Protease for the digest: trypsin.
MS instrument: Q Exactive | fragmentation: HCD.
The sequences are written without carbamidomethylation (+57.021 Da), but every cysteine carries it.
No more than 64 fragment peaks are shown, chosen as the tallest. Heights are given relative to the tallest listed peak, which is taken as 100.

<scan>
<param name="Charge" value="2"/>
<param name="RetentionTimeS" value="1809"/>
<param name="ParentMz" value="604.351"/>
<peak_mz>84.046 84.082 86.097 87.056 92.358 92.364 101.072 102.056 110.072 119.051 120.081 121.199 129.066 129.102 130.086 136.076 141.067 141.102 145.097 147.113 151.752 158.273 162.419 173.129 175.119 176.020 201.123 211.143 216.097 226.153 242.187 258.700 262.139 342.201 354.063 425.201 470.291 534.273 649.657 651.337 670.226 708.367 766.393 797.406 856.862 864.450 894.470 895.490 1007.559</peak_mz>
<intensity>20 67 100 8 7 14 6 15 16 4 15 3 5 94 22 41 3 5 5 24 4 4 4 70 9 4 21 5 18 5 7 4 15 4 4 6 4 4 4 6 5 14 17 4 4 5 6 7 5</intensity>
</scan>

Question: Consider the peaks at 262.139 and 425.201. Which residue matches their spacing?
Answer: Gap 163.062: tyrosine (Y), residue mass 163.063.

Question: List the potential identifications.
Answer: SIIKVELYDK, 98%

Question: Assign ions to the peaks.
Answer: 147.11 is y1 +K, 262.14 is y2 +D, 425.20 is y3 +Y, 766.39 is y6 +VEL, 1007.56 is y8 +IK, 201.12 is b2 +SI, 129.10 is y1-H2O, 130.09 is y1-NH3, 173.13 is a2, 242.19 is int. IK, 342.20 is int. VEL, 84.05 is E-H2O immonium, 86.10 is L/I immonium, 102.06 is E immonium, 136.08 is Y immonium

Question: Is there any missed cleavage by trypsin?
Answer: Cleavage was missed after K4, for a total of 1.